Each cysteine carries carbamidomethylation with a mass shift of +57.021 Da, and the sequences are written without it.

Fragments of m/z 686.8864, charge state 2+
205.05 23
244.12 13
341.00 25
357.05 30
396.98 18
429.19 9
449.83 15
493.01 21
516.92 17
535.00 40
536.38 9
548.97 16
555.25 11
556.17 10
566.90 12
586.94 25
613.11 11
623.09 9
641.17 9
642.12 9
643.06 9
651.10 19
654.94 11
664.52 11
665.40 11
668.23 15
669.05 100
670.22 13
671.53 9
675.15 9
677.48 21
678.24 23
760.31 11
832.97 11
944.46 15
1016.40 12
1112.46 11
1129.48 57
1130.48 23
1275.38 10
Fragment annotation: 244.12 y2 | 357.05 y3 | 760.31 y7 | 944.46 y9 | 429.19 b4 | 613.11 b6 | 1016.40 b10 | 1129.48 b11 | 1112.46 b11-NH3 | 1130.48 b11 iso1
ID: APFIALNM(+15.99)AAIPK (confidence 90%)
Modifications: oxidation on M8
Explained intensity: 26%
Taxon: Escherichia coli
Measured neutral mass: 1371.758 Da
Residues whose order the peaks leave open: A1-I4, A5-L6, N7-A10, P12-K13

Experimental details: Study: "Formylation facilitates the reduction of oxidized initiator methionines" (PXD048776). The sample was prepared from Escherichia coli. Experimental condition: method: C18 nanoLC, Orbitrap Fusion Lumos, positive mode, DDA CID. Proteolysis was carried out with trypsin. Dissociation method: CID. The fragment scans are low resolution (about ±0.5 m/z).